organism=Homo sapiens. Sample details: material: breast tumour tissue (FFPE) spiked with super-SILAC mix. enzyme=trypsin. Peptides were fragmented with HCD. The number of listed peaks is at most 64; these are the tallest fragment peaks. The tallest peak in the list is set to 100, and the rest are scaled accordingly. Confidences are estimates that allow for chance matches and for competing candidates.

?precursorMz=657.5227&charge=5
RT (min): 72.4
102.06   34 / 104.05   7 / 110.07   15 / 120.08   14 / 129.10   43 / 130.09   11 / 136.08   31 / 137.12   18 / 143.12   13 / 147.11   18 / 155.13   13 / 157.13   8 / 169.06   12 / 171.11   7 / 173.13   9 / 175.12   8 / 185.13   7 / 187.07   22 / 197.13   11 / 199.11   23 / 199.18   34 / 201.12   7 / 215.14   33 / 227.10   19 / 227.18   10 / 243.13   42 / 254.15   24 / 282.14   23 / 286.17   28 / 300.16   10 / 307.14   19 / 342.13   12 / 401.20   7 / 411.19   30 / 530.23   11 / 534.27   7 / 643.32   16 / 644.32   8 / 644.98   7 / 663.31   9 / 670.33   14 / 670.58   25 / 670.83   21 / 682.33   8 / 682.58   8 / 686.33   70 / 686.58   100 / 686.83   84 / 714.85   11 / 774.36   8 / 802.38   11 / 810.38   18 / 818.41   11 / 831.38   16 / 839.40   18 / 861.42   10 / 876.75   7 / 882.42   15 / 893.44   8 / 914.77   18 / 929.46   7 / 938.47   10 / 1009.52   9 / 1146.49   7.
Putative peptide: EGLELPEDEEEKKKM[Oxidation]EESKAKFENLC[Carbamidomethyl]K
Assignment confidence: 99%
Lower-ranked matches: none close
Chemical formula: C139H227N35O52S2
Calculated monoisotopic mass: 3282.5636 Da
Precursor error: +4.1 ppm
Matched intensity: 30%
Species: Homo sapiens
Ion assignments: {"a(1)": 102.06, "immonium M": 104.05, "immonium F": 120.08, "y(1)-H2O": 129.10, "y(1)-NH3": 130.09, "y(1)": 147.11, "b(2)-H2O": 169.06, "b(2)": 187.07, "b(3)-H2O": 282.14, "b(3)": 300.16, "y(2)": 307.14, "internal-PED": 342.13, "b(4)-H2O": 411.19, "y(4)": 534.27, "y(5)": 663.31, "y(6)": 810.38, "y(20)^3": 839.40, "y(21)^3": 882.42, "y(22)^3": 914.77, "y(7)": 938.47, "y(8)": 1009.52}